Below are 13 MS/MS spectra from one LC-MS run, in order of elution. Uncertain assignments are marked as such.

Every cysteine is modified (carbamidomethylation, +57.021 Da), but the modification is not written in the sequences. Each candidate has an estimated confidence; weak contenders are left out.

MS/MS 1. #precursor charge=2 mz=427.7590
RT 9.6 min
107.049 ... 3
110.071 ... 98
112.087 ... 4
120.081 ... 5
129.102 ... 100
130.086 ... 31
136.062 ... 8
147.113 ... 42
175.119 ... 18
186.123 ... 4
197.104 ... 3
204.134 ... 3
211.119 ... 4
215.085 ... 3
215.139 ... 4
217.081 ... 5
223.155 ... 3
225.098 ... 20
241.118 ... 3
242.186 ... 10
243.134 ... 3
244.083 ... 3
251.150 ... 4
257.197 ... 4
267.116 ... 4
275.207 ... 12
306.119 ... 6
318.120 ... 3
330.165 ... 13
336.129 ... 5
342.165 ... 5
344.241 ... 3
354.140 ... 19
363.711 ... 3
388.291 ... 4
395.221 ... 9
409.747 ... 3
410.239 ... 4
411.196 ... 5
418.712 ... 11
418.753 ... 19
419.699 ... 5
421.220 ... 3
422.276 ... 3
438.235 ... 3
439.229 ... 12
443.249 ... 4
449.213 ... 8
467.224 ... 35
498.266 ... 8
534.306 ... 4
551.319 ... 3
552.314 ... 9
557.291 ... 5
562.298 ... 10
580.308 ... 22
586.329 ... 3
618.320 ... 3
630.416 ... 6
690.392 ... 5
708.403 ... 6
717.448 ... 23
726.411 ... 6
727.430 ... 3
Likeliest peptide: HSEILKK
How sure: confident, 99%
Monoisotopic mass: 853.5022 Da
Ion assignments: 129.102 is y1-18 | 110.071 is imm(H) | 147.113 is y1 | 467.224 is b4 | 130.086 is y1-17 | 717.448 is y6 | 580.308 is b5 | 225.098 is b2 | 418.753 is parent-18(2+) | 354.140 is b3 | 330.165 is int SEI | 439.229 is a4 | 275.207 is y2 | 242.186 is int LK | 562.298 is b5-18 | 552.314 is a5 | 449.213 is b4-18 | 708.403 is b6 | 630.416 is y5 | 336.129 is b3-18 | 690.392 is b6-18 | 217.081 is int SE | 388.291 is y3 | 257.197 is y2-18 | 443.249 is int SEIL | 215.139 is int EI-28 | 197.104 is a2 | 243.134 is int EI

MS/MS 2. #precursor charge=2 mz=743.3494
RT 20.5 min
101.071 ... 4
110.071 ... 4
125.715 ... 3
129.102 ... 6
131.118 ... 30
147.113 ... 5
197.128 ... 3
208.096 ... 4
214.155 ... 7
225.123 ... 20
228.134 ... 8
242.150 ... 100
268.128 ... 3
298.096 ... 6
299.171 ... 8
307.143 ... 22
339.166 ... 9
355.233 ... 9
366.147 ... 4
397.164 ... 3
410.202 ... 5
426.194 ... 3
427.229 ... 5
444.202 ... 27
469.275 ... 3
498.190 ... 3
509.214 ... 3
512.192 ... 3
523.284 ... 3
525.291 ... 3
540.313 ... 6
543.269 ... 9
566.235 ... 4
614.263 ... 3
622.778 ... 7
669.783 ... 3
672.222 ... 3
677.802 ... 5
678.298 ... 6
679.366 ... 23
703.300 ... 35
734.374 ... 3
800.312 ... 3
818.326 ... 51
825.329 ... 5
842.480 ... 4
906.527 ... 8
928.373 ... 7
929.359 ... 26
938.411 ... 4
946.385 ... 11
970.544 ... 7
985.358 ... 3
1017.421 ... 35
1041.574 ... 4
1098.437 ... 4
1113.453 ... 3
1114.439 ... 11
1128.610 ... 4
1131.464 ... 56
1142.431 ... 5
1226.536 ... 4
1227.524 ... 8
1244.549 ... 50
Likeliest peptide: LQINAQN(+0.98)CVHCK
How sure: confident, 99%
Monoisotopic mass: 1484.6864 Da | From protein: Electron transfer flavoprotein-ubiquinone oxidoreductase, mitochondrial (ETFDH, Q16134)
Ion assignments: 242.150 is b2 | 1131.464 is y9 | 818.326 is y6 | 1244.549 is y10 | 703.300 is y5 | 1017.421 is y8 | 444.202 is y3 | 929.359 is y7-17 | 307.143 is y2 | 225.123 is b2-17 | 1114.439 is y9-17 | 946.385 is y7 | 355.233 is b3 | 543.269 is y4 | 1227.524 is y10-17 | 228.134 is int IN | 299.171 is int INA | 622.778 is y10(2+) | 214.155 is a2 | 298.096 is int HC | 129.102 is y1-18 | 678.298 is y11-17(2+) | 540.313 is b5 | 427.229 is int QINA | 147.113 is y1 | 101.071 is imm(Q) | 110.071 is imm(H) | 566.235 is y9(2+) | 426.194 is y3-18 | 512.192 is int N(+0.98)CVH | 397.164 is int CVH | 614.263 is y10-17(2+) | 509.214 is y8(2+) | 469.275 is b4 | 523.284 is b5-17

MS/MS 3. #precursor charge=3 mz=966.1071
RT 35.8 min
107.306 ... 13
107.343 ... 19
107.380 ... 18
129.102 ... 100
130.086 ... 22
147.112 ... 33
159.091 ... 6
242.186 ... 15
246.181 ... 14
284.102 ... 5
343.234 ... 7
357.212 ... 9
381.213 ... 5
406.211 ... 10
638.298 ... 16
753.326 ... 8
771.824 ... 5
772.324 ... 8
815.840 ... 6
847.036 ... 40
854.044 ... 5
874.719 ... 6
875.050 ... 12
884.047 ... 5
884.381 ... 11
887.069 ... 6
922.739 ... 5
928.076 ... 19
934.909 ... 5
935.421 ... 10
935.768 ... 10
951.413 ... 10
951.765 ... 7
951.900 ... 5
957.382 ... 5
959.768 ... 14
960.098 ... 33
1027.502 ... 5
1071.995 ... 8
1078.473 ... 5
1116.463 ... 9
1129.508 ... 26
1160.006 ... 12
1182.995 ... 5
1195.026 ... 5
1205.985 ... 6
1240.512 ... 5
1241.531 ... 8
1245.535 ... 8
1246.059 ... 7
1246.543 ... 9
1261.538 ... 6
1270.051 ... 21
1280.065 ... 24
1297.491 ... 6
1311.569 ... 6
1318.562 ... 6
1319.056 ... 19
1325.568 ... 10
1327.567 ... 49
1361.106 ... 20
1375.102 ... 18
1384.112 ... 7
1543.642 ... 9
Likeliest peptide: LKDGYYMRPCVLTNCRDDMTCVK as its M+1 isotope
How sure: confident, 99%
Monoisotopic mass: 2894.3006 Da | From protein: 4-trimethylaminobutyraldehyde dehydrogenase (ALDH9A1, P49189)
Ion assignments: 129.102 is y1-18 | 1327.567 is y21(2+) | 847.036 is y20(3+) | 147.112 is y1 | 960.098 is parent-17(3+) | 1129.508 is b18(2+) | 130.086 is y1-17 | 1270.051 is y20(2+) | 928.076 is y22(3+) | 1319.056 is y21-17(2+) | 1375.102 is b22(2+) | 638.298 is y5 | 242.186 is b2 | 959.768 is parent-18(3+) | 246.181 is y2 | 1160.006 is y18(2+) | 406.211 is y3 | 1325.568 is b21(2+) | 357.212 is b3 | 1241.531 is y19(2+) | 1071.995 is b17(2+) | 753.326 is y6 | 1318.562 is y21-18(2+) | 1261.538 is y20-17(2+) | 1078.473 is y17(2+) | 1195.026 is b19(2+) | 934.909 is y15(2+) | 1027.502 is b8

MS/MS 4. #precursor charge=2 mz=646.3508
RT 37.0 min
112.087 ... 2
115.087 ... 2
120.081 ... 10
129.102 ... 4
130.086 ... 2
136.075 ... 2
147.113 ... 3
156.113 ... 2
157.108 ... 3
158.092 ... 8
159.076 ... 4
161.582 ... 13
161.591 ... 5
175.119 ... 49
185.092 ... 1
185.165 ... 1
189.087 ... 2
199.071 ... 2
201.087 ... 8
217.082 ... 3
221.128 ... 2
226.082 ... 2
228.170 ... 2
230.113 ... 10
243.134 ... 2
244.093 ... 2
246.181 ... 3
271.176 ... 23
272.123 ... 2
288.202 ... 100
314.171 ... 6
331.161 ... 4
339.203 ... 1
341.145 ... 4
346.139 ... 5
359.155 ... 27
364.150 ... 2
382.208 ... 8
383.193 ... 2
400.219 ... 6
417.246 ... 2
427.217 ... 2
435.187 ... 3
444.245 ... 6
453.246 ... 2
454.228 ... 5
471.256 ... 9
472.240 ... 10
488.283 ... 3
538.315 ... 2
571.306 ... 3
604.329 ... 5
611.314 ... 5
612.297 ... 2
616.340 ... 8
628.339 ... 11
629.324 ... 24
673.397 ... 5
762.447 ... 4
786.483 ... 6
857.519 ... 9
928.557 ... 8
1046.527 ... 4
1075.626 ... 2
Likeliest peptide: DTFAALGRVN(+0.98)VK
How sure: doubtful, 35%
Alternatives: DTFAALGR(+0.98)VNVK (doubtful, 35%)
Ion assignments (top candidate): 120.081 is imm(F) | 857.519 is y8 | 928.557 is y9 | 786.483 is y7 | 673.397 is y6 | 346.139 is b3-18 | 129.102 is y1-18 | 1046.527 is b10 | 147.113 is y1 | 246.181 is y2 | 217.082 is b2 | 435.187 is b4 | 364.150 is b3 | 1075.626 is y10 | 538.315 is y10(2+) | 112.087 is imm(R-17) | 189.087 is a2 | 130.086 is y1-17 | 228.170 is y2-18 | 199.071 is b2-18

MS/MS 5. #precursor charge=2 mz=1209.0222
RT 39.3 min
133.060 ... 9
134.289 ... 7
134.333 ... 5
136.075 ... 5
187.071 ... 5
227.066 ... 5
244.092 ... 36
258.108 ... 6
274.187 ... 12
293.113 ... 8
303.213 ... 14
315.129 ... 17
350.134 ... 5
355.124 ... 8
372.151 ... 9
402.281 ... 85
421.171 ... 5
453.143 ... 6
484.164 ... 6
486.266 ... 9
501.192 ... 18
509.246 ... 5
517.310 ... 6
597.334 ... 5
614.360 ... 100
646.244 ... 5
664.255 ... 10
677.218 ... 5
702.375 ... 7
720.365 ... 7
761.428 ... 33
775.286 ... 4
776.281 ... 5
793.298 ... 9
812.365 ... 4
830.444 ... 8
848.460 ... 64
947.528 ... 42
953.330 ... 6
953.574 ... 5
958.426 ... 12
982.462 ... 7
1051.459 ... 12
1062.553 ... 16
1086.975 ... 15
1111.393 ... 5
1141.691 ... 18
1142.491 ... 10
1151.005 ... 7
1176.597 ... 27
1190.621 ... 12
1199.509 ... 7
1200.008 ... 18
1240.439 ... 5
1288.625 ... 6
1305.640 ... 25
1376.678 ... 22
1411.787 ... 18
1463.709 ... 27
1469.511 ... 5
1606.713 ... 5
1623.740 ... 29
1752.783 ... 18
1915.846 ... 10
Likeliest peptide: DQAGEYECSAENDVSFPDVRK as its M+1 isotope
How sure: confident, 99%
Monoisotopic mass: 2415.0285 Da | From protein: Neuronal growth regulator 1 (NEGR1, Q7Z3B1)
Ion assignments: 614.360 is y5 | 402.281 is y3 | 848.460 is y7 | 947.528 is y8 | 244.092 is b2 | 761.428 is y6 | 1623.740 is y14 | 1463.709 is y13 | 1176.597 is y10 | 1305.640 is y11 | 1376.678 is y12 | 1752.783 is y15 | 1200.008 is parent-17(2+) | 501.192 is b5 | 315.129 is b3 | 1062.553 is y9 | 1086.975 is y19(2+) | 303.213 is y2 | 1051.459 is y18(2+) | 958.426 is y16(2+) | 1915.846 is y16 | 1142.491 is y20-17(2+) | 664.255 is b6 | 793.298 is b7 | 372.151 is b4 | 293.113 is int EY | 830.444 is y7-18 | 355.124 is b4-17 | 1199.509 is parent-18(2+) | 1151.005 is y20(2+) | 258.108 is int AGE | 484.164 is b5-17 | 453.143 is int YEC | 953.330 is b8 | 517.310 is y4 | 1288.625 is y11-17 | 421.171 is int AGEY | 1111.393 is b10 | 1606.713 is y14-17 | 187.071 is int GE | 597.334 is y5-17 | 1469.511 is b13 | 227.066 is b2-17 | 350.134 is int GEY | 136.075 is imm(Y) | 646.244 is b6-18 | 1240.439 is b11 | 812.365 is y14(2+) | 775.286 is b7-18

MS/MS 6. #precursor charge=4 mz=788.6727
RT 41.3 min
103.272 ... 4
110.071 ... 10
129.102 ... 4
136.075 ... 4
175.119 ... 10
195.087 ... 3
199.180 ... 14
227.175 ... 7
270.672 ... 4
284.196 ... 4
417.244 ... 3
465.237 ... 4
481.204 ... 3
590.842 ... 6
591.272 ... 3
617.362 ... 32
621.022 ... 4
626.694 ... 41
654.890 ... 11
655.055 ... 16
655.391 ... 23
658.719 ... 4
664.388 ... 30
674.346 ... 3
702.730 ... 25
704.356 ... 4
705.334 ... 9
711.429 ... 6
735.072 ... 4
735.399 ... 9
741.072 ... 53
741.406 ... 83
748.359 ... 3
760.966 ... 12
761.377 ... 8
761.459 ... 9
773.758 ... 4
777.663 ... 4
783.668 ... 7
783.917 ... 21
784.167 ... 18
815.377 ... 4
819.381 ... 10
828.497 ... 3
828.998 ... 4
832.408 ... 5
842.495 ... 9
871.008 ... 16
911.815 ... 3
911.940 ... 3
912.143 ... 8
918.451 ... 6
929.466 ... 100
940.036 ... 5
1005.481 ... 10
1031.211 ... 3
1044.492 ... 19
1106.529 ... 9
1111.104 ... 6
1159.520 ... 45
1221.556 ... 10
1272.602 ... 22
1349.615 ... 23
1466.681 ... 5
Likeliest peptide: RLNRPLTLSEKIVYGHLDDPASQEIER as its M+2 isotope
How sure: confident, 99%
Monoisotopic mass: 3148.6629 Da | From protein: Aconitate hydratase, mitochondrial (ACO2, Q99798)
Ion assignments: 929.466 is y8 | 741.406 is b19(3+) 13C | 741.072 is b19(3+) | 1159.520 is y10 | 626.694 is b16(3+) | 664.388 is b17(3+) | 702.730 is b18(3+) | 655.391 is b11(2+) 13C | 1272.602 is y11 | 783.917 is parent-17(4+) | 1044.492 is y9 | 784.167 is parent-17(4+) 13C | 871.008 is b15(2+) | 760.966 is b13(2+) | 654.890 is b11(2+) | 175.119 is y1 | 110.071 is imm(H) | 705.334 is y12(2+) | 842.495 is b14(2+) | 761.377 is y6 | 912.143 is b24(3+) 13C | 783.668 is parent-18(4+) | 711.429 is b12(2+) | 590.842 is b10(2+) | 1111.104 is b19(2+) | 832.408 is y7 | 1466.681 is y13 | 465.237 is y8(2+) | 136.075 is imm(Y) | 270.672 is b4(2+) | 815.377 is y14(2+) | 195.087 is int GH | 417.244 is y3 | 674.346 is y5 | 911.815 is b24(3+) | 481.204 is int HLDD

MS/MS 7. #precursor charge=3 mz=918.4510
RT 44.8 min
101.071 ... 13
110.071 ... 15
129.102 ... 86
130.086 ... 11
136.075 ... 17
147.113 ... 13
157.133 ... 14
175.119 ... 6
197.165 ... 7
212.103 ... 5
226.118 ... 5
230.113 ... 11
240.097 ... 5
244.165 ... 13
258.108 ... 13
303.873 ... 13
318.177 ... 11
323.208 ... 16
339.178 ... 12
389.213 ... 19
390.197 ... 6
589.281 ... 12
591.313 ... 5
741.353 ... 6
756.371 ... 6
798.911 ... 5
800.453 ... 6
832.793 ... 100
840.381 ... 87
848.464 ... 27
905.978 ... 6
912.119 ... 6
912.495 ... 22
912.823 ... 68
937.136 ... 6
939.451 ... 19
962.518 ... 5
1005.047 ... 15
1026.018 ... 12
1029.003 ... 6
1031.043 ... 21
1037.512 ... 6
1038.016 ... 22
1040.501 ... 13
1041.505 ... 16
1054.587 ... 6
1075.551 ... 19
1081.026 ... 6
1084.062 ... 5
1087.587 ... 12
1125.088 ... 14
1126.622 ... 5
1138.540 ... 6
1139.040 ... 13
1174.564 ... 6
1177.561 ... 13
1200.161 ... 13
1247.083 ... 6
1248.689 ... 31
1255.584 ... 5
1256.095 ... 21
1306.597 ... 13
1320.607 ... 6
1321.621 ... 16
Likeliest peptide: KIYADSPLNATSALEHTVPSYSSSGR as its M+2 isotope
How sure: tentative, 50%
Alternatives: KIYADSPLN(+0.98)ATSALEHTVPSYSSSGR as its M+1 isotope (doubtful, 35%)
From protein: Cardiomyopathy-associated protein 5 (CMYA5, Q8N3K9)
Ion assignments (top candidate): 840.381 is y8 | 1038.016 is y20(2+) 13C | 1256.095 is y24(2+) 13C | 939.451 is y9 | 136.075 is imm(Y) | 1041.505 is y10 13C | 110.071 is imm(H) | 1306.597 is y12 | 1177.561 is y11 | 1139.040 is y22(2+) 13C | 1040.501 is y10 | 589.281 is y11(2+) | 1037.512 is y20(2+) | 175.119 is y1 | 1029.003 is y20-17(2+) | 1247.083 is y24-17(2+) | 912.119 is parent-17(3+) | 1081.026 is y21(2+) | 1138.540 is y22(2+) | 591.313 is b5 | 1255.584 is y24(2+)

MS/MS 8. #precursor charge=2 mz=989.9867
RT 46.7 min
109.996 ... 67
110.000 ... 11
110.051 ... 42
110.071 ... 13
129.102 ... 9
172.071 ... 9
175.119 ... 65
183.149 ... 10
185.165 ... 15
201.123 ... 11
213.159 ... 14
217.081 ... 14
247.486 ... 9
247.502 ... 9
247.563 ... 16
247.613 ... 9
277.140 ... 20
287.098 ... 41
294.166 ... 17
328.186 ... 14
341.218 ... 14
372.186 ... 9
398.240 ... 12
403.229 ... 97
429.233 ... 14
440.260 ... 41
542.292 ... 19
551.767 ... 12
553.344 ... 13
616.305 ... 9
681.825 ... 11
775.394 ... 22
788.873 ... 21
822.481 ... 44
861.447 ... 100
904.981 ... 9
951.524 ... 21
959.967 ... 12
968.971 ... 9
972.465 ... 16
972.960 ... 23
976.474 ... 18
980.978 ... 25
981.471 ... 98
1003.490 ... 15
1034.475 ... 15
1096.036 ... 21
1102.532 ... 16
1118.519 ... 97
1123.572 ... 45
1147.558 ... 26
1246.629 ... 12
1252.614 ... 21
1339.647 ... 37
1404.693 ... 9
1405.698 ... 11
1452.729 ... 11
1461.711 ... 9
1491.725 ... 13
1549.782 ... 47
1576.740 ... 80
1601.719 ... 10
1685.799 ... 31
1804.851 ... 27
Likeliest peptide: HRLQN(-17.03)EIEDLMVDVER
How sure: tentative, 50%
Alternatives: HRLQ(-17.03)NEIEDLMVDVER (doubtful, 20%)
Ion assignments (top candidate): 861.447 is y7 | 981.471 is parent-17(2+) | 1118.519 is b9 | 403.229 is y3 | 1576.740 is b13 | 175.119 is y1 | 1685.799 is y14 | 1804.851 is b15 | 980.978 is parent-18(2+) | 788.873 is b13(2+) | 277.140 is b2-17 | 976.474 is y8 | 294.166 is b2 | 1003.490 is b8 | 110.071 is imm(H) | 681.825 is b11(2+) | 616.305 is b10(2+) | 1461.711 is b12

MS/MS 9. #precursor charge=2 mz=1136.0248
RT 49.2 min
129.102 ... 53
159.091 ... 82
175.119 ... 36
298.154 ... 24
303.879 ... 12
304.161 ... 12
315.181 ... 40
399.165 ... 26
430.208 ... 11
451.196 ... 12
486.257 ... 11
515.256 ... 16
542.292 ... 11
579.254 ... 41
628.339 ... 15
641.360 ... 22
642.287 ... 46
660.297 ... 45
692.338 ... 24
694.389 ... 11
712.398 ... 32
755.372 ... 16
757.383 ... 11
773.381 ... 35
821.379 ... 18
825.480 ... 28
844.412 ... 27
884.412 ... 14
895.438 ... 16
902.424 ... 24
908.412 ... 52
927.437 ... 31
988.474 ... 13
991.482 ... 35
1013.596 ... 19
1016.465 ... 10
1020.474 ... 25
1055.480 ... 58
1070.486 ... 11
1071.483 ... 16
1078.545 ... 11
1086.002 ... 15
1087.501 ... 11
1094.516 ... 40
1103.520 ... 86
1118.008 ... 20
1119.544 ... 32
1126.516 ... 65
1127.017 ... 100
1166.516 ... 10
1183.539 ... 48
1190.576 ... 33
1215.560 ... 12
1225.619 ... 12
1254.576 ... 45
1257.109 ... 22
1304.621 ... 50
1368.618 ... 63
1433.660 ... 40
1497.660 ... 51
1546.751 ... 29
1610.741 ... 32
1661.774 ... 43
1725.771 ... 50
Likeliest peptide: ETWKDLENAQFSEIQM(+15.99)ER as its M+1 isotope
How sure: confident, 99%
Monoisotopic mass: 2269.0321 Da | From protein: Thiol S-methyltransferase TMT1B (TMT1B, Q6UX53)
Ion assignments: 1127.017 is parent-17(2+) | 1103.520 is parent-64(2+) | 159.091 is imm(W) | 1126.516 is parent-18(2+) | 1368.618 is y11 | 1055.480 is y8 | 908.412 is y7 | 1497.660 is y12 | 1725.771 is y14 | 1304.621 is y11-64 | 1183.539 is y9 | 642.287 is b5-18 | 660.297 is b5 | 1254.576 is y10 | 1661.774 is y14-64 | 579.254 is y4 | 1433.660 is y12-64 | 315.181 is int WK | 175.119 is y1 | 773.381 is b6 | 991.482 is y8-64 | 1190.576 is y10-64 | 1119.544 is y9-64 | 1610.741 is y13 | 927.437 is y15(2+) | 1546.751 is y13-64 | 844.412 is y7-64 | 399.165 is b3-18 | 1020.474 is y16(2+) | 902.424 is b7 | 692.338 is y5 | 821.379 is y6 | 755.372 is b6-18 | 515.256 is y4-64 | 895.438 is y15-64(2+) | 1071.483 is b9-17 13C | 628.339 is y5-64 | 884.412 is b7-18 | 988.474 is a8 | 304.161 is y2 | 451.196 is y3 | 1215.560 is b10 | 430.208 is int WKD | 1070.486 is b9-17 | 1087.501 is b9 | 757.383 is y6-64 | 486.257 is int KDLE | 1166.516 is y9-17 | 1016.465 is b8

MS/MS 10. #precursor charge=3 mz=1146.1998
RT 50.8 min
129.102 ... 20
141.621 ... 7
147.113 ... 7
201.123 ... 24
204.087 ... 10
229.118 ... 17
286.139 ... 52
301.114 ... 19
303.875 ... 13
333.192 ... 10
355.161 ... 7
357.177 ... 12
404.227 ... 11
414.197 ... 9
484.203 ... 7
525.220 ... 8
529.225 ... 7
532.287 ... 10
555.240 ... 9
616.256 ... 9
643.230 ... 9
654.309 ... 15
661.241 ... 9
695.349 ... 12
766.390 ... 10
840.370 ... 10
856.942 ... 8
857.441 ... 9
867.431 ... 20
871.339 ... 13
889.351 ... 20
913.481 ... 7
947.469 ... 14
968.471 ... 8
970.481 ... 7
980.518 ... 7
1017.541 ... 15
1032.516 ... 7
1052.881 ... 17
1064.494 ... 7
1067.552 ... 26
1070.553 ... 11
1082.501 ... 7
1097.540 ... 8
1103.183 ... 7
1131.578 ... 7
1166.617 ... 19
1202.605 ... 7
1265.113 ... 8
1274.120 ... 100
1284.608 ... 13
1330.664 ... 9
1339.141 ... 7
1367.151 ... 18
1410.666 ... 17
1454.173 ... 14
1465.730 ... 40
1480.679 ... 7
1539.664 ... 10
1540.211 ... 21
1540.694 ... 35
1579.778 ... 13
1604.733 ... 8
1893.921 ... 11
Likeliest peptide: DLGAGDSSGEPGAEEAVGEKNPSDVSLTAYQAWK as its M+1 isotope
How sure: confident, 99%
Monoisotopic mass: 3434.5750 Da | From protein: Serine/threonine/tyrosine-interacting-like protein 2 (STYXL2, Q5VZP5)
Ion assignments: 1274.120 is y24(2+) | 286.139 is b3 | 1465.730 is y13 | 1067.552 is y9 | 201.123 is a2 | 1540.211 is y30(2+) | 889.351 is b10 | 867.431 is y7 | 129.102 is y1-18 | 1166.617 is y10 | 301.114 is int GAGD | 1367.151 is y26(2+) | 1410.666 is y27(2+) | 229.118 is b2 | 947.469 is y17(2+) | 1454.173 is y28(2+) | 871.339 is b10-18 | 1579.778 is y14 | 357.177 is b4 | 695.349 is y5 | 404.227 is y3 | 1893.921 is y17 | 766.390 is y6 | 333.192 is y2 | 532.287 is y4 | 555.240 is int PGAEEA | 414.197 is b5 | 616.256 is b7 | 1265.113 is y24-18(2+) | 529.225 is b6 | 484.203 is int PGAEE | 980.518 is y8 | 147.113 is y1 | 1032.516 is y19(2+) | 355.161 is int EPGA

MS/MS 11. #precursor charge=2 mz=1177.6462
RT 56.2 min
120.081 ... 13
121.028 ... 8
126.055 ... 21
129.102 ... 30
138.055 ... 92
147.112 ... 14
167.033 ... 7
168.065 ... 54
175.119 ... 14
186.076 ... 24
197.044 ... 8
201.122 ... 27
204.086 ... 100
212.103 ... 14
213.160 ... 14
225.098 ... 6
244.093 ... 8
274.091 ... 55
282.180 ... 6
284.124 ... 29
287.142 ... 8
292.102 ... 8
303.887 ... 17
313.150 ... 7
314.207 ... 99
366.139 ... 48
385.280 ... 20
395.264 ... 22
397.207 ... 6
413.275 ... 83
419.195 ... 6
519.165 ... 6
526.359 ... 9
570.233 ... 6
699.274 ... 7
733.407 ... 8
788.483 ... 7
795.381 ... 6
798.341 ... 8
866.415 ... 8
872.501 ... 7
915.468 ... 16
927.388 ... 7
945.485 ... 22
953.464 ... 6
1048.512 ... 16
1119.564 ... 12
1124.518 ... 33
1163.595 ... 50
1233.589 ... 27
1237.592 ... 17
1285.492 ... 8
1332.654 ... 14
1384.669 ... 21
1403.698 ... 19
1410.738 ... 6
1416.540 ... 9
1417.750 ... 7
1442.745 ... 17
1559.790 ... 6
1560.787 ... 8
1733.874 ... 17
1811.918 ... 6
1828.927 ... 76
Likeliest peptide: SLLVIPNTLAVNAAQ(+0.98)DSTDLVAK
How sure: fairly confident, 95%
Monoisotopic mass: 2353.2741 Da | From protein: T-complex protein 1 subunit alpha (TCP1, P17987)
Ion assignments: 314.207 is b3 | 413.275 is b4 | 1828.927 is y18 | 129.102 is y1-18 | 1233.589 is y12 | 201.122 is b2 | 395.264 is b4-18 | 385.280 is a4 | 1403.698 is y14 | 1048.512 is y10 | 1332.654 is y13 | 147.112 is y1 | 526.359 is b5 | 733.407 is y7 | 313.150 is int PNT

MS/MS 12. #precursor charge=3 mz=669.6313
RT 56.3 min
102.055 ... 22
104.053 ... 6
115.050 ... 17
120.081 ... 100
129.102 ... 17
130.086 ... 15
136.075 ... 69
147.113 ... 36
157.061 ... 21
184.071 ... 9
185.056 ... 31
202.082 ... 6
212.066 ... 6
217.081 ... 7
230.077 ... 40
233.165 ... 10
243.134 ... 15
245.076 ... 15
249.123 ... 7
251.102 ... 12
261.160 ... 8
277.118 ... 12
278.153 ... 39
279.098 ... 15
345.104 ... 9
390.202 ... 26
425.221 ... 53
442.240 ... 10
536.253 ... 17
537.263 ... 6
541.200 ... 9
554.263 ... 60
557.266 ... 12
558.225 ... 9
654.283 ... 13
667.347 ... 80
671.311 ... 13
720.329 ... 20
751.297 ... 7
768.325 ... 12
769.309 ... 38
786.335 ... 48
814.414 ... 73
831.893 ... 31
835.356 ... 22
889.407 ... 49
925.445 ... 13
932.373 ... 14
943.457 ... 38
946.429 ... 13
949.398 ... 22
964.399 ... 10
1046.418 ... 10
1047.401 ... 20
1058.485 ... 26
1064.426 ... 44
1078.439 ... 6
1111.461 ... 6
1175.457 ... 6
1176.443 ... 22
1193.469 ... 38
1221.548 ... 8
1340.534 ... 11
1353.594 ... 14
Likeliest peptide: N(+0.98)NDGRIDYDEFLEFMK
How sure: tentative, 55%
Alternatives: NN(+0.98)DGRIDYDEFLEFMK (tentative, 40%)
From protein: Troponin C, slow skeletal and cardiac muscles (TNNC1, P63316)
Ion assignments (top candidate): 120.081 is imm(F) | 667.347 is y5 | 814.414 is y6 | 136.075 is imm(Y) | 554.263 is y4 | 425.221 is y3 | 889.407 is y14(2+) | 786.335 is b7 | 1064.426 is b9 | 230.077 is b2 | 278.153 is y2 | 1193.469 is b10 | 943.457 is y7 | 769.309 is b7-17 | 147.113 is y1 | 831.893 is y13(2+) | 1058.485 is y8 | 390.202 is int EFL | 1176.443 is b10-17 | 102.055 is imm(E) | 949.398 is b8 | 1047.401 is b9-17 | 129.102 is y1-18 | 536.253 is y4-18 | 279.098 is int DY | 243.134 is int LE | 245.076 is int DE | 130.086 is y1-17 | 932.373 is b8-17 | 671.311 is b6 | 946.429 is y15(2+) | 925.445 is y7-18 | 654.283 is b6-17 | 277.118 is int EF | 768.325 is b7-18 | 251.102 is int DY-28 | 1340.534 is b11 | 233.165 is int FL-28 | 442.240 is int DGRI | 1046.418 is b9-18 | 345.104 is b3 | 558.225 is b5 | 541.200 is b5-17 | 261.160 is int FL | 1221.548 is y9 | 217.081 is int DE-28 | 249.123 is int EF-28 | 212.066 is b2-18 | 104.053 is imm(M) | 1175.457 is b10-18 | 202.082 is a2

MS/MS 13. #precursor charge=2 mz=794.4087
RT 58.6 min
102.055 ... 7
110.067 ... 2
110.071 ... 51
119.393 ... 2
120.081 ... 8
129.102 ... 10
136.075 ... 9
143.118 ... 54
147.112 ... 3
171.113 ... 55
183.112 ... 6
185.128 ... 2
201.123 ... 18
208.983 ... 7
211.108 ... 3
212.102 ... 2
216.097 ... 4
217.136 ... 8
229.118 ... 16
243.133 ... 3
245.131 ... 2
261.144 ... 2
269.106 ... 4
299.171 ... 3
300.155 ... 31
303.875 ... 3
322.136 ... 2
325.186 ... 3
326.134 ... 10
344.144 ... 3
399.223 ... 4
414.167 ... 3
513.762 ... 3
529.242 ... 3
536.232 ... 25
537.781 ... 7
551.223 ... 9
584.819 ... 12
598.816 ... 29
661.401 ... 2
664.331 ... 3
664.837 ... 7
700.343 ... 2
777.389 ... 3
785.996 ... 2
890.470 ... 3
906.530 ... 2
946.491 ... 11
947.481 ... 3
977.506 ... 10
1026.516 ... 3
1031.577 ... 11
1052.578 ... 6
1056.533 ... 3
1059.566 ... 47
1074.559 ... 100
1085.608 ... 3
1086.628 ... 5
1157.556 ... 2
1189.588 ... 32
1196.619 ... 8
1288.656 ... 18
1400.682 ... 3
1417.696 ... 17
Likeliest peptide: no confident match

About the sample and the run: Source species: Homo sapiens. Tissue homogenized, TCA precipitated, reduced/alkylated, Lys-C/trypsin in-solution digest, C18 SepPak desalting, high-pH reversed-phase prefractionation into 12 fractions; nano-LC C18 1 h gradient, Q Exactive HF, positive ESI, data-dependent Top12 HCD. The sample: material: right atrium biopsy; clinical group: mitral valve regurgitation; fraction: 2. The digesting enzyme was trypsin. The method of fragmentation was HCD.